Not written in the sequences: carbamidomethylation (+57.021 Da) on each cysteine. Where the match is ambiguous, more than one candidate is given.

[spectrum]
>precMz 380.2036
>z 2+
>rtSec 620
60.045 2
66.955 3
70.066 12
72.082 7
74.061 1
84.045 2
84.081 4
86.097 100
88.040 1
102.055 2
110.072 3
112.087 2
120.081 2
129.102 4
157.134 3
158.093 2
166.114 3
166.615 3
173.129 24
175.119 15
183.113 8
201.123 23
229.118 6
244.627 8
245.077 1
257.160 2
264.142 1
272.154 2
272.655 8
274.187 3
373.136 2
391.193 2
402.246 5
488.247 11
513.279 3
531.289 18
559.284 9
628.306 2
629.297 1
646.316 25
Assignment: SLAPSER (moderate); else LSAPSER (very low)
These differ by one swap of neighbours.
Neutral mass: 758.393 Da
Identified fragments, taking the likeliest candidate: y1+ at 175.119 | y3+ at 391.193 | y4+ at 488.247 | y4++ at 244.627 | y5+ at 559.284 | b2+ at 201.123 | y1-NH3+ at 158.093 | b2-H2O+ at 183.113 | a1+ at 60.045 | a2+ at 173.129 | imm(P) at 70.066 | imm(E-H2O) at 84.045 | imm(L/I) at 86.097 | imm(E) at 102.055 | imm(R-NH3) at 112.087

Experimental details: The material is from Myxococcus xanthus DK 1622. Recorded for this sample: strain: DK1622 derivative. Digested with trypsin. Spectra were acquired on Q Exactive.